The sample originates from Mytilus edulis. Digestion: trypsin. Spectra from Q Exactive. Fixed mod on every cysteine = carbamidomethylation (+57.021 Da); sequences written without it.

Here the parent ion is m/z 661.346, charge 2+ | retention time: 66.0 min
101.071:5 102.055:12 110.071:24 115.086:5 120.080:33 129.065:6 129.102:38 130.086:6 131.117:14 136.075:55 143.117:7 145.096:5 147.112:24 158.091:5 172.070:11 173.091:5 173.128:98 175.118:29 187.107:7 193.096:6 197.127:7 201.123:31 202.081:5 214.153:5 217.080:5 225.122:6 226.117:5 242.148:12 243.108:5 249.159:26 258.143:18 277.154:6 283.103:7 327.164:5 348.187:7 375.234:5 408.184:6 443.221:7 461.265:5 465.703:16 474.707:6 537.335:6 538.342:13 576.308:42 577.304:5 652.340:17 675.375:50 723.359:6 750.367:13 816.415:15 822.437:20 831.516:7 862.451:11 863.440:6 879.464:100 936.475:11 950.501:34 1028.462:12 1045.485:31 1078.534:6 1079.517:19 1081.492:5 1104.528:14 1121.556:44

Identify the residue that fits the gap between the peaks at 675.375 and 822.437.
Spacing 147.062 -> phenylalanine (F), residue mass 147.068.

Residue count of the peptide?
Its length is 13 residues.

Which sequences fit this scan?
#1 SLGNAGFVSNSIR | 0.99

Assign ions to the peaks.
int(AG-28) 101.07, imm F 120.08, int(AG) 129.07, y1-17 158.09, int(GN) 172.07, a2 173.13, y1 175.12, int(VS) 187.11, b2 201.12, int(SN) 202.08, int(GNA) 243.11, b3 258.14, y3 375.23, b5 443.22, y5 576.31, precursor-18(2+) 652.34, y6 675.38, y7 822.44, y8 879.46, y9 950.50, y11-17 1104.53, y11 1121.56

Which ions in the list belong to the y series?
y1, y3, y5, y6, y7, y8, y9 and y11.

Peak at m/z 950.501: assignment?
The peak at m/z 950.501 belongs to y9, i.e. the last 9 residues (AGFVSNSIR), charge 1+.

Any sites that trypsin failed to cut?
The peptide contains none.